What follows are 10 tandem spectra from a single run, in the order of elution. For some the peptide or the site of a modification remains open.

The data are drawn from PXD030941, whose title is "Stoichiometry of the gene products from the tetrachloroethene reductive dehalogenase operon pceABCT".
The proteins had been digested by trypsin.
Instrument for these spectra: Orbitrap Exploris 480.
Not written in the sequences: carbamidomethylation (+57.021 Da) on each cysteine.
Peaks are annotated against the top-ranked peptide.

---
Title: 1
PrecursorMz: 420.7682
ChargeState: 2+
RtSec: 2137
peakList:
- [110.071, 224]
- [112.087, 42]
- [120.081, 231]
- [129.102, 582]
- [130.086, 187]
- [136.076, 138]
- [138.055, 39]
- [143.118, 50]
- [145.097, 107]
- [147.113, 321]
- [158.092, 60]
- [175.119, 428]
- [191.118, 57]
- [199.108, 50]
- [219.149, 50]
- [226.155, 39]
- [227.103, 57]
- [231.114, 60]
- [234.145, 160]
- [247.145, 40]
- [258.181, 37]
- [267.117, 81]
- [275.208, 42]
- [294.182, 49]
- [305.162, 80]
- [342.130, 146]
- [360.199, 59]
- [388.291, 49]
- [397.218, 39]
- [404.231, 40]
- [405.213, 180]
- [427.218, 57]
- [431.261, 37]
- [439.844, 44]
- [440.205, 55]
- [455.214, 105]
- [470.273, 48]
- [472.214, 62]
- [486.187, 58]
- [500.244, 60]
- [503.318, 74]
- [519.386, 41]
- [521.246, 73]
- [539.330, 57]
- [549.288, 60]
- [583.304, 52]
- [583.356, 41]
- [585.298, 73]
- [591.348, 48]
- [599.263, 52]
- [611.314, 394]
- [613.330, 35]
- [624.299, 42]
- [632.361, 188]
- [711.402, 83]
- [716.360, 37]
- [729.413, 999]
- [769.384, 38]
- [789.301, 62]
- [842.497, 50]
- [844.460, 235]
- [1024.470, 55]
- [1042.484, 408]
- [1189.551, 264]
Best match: unknown

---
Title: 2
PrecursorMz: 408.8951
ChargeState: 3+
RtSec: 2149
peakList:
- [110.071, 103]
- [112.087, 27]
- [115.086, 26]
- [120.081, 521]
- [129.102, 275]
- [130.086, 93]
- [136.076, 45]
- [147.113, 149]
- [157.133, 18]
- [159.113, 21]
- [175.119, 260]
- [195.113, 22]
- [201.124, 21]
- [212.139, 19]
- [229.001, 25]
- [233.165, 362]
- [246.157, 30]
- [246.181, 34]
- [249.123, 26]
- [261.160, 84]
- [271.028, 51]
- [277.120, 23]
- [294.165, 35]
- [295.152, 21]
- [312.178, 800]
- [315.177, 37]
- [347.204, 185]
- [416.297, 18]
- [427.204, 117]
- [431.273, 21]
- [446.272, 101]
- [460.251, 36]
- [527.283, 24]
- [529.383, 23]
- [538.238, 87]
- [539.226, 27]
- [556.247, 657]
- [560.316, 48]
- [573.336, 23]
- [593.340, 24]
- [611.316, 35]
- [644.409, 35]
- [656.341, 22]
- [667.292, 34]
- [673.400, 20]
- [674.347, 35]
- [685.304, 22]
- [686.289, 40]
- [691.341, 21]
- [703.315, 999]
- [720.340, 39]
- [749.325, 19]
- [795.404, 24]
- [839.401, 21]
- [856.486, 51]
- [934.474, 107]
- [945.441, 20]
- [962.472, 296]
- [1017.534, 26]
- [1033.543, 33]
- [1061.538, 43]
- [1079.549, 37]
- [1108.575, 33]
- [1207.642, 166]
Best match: no confident match

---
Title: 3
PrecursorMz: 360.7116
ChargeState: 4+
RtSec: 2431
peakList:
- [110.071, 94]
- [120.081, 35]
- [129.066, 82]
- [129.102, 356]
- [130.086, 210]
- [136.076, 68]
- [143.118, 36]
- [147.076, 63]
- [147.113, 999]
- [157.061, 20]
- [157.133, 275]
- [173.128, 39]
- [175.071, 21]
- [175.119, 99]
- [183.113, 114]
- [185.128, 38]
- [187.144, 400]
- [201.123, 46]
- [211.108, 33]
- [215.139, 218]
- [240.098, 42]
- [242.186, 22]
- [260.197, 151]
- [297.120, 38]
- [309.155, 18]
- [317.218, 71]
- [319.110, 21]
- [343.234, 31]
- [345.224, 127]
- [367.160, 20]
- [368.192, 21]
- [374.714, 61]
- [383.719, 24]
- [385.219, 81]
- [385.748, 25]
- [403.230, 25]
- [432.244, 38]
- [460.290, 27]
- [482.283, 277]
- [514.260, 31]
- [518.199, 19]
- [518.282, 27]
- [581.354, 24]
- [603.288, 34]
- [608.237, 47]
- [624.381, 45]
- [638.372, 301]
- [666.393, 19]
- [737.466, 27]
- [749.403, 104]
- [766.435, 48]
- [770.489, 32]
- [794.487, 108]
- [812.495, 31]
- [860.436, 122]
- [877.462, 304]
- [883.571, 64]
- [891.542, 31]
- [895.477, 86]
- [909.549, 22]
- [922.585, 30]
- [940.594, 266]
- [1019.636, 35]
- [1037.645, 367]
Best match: unidentified

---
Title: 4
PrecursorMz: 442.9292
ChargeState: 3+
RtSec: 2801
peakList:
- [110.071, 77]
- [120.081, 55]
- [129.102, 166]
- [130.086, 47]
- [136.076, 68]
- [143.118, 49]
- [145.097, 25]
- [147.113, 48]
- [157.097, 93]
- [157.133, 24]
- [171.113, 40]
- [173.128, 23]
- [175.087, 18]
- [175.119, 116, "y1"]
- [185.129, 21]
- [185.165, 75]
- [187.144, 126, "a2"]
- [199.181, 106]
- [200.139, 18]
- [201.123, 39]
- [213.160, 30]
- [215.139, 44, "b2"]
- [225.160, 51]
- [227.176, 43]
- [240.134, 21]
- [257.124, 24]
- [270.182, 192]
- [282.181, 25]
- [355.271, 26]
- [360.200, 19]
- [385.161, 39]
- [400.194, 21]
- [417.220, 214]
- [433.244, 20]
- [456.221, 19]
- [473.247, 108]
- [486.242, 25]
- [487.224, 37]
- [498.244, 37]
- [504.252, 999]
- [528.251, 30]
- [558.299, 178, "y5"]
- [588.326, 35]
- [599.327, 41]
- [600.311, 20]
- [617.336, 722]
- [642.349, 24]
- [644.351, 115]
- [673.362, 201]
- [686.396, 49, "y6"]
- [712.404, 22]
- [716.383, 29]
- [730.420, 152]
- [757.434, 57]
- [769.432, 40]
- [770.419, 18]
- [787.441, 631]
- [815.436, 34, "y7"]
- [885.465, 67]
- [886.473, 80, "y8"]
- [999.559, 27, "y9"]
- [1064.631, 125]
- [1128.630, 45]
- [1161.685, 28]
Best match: TLIIAEKPSQAR [fairly high]
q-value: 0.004
Apparently also in the isolation window: VGLLSGGQR, charge 2, m/z 443.76; its peaks: 157.10 -> b2 | 270.18 -> b3 | 360.20 -> y3 | 417.22 -> y4 | 504.25 -> y5 | 617.34 -> y6 | 730.42 -> y7 | 787.44 -> y8

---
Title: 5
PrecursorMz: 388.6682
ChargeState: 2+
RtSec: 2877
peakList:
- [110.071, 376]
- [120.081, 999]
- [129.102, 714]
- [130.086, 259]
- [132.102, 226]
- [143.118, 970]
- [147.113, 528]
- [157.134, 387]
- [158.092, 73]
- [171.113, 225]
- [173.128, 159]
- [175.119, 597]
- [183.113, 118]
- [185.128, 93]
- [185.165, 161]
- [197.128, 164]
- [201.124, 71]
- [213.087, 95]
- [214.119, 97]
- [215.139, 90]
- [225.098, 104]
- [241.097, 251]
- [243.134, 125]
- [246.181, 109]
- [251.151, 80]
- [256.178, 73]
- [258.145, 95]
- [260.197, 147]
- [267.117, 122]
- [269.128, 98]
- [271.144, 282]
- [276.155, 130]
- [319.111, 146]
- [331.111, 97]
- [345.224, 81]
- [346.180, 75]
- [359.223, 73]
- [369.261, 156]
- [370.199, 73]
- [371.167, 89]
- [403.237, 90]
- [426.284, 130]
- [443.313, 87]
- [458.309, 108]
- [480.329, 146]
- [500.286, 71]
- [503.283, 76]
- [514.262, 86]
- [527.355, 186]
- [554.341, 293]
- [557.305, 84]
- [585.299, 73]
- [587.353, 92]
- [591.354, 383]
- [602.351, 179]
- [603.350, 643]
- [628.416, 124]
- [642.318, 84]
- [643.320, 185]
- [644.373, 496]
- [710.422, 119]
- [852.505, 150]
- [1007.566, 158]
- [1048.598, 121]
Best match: unidentified

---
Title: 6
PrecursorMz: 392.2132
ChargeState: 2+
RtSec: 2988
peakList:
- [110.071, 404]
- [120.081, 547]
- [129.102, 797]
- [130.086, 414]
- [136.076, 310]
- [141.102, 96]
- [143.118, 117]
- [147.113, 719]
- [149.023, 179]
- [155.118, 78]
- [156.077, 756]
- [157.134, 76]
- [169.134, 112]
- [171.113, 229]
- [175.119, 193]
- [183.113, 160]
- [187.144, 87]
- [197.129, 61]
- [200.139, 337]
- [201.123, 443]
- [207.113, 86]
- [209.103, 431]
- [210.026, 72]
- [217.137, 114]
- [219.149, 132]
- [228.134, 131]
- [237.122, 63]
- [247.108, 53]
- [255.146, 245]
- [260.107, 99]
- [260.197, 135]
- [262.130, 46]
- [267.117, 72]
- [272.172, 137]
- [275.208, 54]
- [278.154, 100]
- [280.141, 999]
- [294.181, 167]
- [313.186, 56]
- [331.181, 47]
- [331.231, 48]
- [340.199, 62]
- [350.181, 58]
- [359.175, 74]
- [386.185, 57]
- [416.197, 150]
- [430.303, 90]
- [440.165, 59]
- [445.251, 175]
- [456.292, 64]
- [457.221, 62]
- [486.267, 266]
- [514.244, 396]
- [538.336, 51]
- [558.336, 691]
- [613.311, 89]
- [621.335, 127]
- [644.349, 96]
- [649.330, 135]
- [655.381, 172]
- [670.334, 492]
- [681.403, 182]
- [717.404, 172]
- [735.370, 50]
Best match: no confident match

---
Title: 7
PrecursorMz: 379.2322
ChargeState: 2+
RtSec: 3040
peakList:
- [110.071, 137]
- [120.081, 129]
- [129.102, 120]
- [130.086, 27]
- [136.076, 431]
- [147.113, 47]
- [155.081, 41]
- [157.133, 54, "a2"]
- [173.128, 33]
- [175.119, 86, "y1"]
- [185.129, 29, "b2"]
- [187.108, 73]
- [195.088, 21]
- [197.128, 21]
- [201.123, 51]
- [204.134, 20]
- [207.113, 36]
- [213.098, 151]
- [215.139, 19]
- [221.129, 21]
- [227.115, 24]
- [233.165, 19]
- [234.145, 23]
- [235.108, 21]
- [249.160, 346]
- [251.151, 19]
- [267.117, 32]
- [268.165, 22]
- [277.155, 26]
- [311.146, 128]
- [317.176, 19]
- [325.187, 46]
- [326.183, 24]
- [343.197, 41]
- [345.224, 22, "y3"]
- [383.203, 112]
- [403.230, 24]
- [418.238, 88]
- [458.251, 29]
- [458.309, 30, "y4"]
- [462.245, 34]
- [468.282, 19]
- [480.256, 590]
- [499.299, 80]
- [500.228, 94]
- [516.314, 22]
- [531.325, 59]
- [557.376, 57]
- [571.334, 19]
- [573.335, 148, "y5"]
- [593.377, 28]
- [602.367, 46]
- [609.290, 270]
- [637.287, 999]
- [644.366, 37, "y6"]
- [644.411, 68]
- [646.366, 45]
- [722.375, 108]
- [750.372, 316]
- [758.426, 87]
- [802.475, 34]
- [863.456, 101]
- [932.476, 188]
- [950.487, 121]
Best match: LADIIGR [medium]

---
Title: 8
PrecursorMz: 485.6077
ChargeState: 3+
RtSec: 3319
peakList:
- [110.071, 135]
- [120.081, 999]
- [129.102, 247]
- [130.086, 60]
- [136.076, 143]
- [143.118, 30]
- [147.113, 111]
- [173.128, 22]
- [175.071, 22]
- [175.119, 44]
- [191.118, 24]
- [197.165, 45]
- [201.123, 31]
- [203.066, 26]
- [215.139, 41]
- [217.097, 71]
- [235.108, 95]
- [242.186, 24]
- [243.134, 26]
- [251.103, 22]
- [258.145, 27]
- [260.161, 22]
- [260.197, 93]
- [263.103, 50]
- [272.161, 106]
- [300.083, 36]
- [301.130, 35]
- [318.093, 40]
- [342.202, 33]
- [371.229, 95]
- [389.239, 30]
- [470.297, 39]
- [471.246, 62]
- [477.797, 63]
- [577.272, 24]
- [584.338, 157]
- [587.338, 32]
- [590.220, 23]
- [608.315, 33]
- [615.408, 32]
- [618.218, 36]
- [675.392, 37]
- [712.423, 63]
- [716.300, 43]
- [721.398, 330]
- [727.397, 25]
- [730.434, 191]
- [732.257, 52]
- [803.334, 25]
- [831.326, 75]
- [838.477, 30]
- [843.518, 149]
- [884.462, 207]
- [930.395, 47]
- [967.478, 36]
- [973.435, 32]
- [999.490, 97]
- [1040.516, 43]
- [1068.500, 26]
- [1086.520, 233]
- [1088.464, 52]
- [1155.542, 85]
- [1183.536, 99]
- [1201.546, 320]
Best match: not identified

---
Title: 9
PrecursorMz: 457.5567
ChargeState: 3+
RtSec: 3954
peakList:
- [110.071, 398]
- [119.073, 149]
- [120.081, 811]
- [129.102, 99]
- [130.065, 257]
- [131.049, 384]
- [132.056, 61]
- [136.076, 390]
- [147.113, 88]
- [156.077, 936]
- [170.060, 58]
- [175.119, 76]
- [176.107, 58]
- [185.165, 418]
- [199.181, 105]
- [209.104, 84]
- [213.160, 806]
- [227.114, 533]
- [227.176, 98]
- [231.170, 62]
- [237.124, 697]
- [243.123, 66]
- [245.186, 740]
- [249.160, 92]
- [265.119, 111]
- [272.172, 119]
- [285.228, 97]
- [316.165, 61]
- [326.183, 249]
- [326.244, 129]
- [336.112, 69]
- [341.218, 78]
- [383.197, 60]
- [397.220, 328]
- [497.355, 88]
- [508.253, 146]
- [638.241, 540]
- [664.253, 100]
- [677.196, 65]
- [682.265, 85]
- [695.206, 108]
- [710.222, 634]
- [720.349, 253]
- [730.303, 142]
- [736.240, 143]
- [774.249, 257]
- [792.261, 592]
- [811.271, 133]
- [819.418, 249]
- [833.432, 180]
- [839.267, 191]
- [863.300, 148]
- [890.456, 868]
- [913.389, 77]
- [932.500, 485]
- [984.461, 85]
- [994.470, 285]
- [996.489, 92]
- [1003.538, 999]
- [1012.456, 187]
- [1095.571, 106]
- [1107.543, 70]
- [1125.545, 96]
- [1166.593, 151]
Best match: unknown

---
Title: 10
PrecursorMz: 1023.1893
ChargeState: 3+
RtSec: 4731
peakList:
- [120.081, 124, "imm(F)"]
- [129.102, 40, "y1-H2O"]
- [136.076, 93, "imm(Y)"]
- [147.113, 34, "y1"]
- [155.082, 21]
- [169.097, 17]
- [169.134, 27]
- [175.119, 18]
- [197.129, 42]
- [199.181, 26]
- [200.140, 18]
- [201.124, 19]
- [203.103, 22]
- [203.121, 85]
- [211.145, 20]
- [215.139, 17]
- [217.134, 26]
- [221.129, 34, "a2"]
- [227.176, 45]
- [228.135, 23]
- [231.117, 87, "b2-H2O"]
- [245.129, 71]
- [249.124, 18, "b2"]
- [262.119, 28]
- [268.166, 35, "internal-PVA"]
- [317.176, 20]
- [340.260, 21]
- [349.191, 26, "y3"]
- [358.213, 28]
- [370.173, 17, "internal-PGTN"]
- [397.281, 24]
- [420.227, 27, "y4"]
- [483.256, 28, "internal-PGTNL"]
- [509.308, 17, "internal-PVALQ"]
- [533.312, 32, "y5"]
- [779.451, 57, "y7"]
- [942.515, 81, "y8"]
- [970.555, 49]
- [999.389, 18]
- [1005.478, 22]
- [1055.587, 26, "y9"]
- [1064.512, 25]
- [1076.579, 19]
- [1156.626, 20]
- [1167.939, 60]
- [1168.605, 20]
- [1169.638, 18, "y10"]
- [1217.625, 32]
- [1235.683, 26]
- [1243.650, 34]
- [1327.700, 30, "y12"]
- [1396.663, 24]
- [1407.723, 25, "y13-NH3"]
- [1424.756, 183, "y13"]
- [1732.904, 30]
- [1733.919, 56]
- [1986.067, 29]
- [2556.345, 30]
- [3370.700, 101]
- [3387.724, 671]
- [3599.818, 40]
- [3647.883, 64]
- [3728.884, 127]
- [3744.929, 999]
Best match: TFPVALQNGYGYFNAPGTNLYFVLAAMK [fairly high]
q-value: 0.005